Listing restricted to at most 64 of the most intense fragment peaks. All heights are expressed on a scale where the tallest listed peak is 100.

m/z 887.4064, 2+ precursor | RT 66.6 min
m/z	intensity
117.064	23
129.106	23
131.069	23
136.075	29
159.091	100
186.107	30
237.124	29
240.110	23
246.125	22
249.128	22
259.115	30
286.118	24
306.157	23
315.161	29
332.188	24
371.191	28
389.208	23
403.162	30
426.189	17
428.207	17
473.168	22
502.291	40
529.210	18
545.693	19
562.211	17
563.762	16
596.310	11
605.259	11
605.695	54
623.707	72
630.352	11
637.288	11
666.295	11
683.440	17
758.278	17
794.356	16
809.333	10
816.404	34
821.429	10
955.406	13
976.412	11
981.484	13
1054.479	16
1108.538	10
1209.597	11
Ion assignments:
159.091 imm W
502.291 y5
816.404 y8
315.161 y3-NH3
136.075 imm Y
371.191 int. EQL
332.188 y3
389.208 y4
117.064 a2
630.352 y6
666.295 b6
1209.597 y11
1108.538 y10
Possible sequences:
* SGSWFTYEGEQLGQGK: good
Modified residues: none; Molecular formula: C79H112N20O27; Calculated mass: 1772.8006 Da; Precursor error: -1.3 ppm; Share of listed intensity explained: 35%; Backbone bonds with an ion: 7 of 15; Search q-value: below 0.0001; Source protein: Protein RecA (recA, P42442); Position in protein: 299-314; Taxon: Corynebacterium glutamicum; Neutral mass: 1772.798 Da; Residues the ladder does not order: S1-F5, Y7-E8, G9-E10, Q14-K16

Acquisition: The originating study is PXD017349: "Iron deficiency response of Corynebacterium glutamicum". Material from Corynebacterium glutamicum ATCC 13032 was analysed. Recorded for this sample: strain: ATCC 13032; genotype: wild type; material: cells; medium: glucose minimal medium; time: late exponential phase; treatment: regular iron; dose: 36 µM iron. The proteins had been digested by trypsin. Measured on TripleTOF 6600.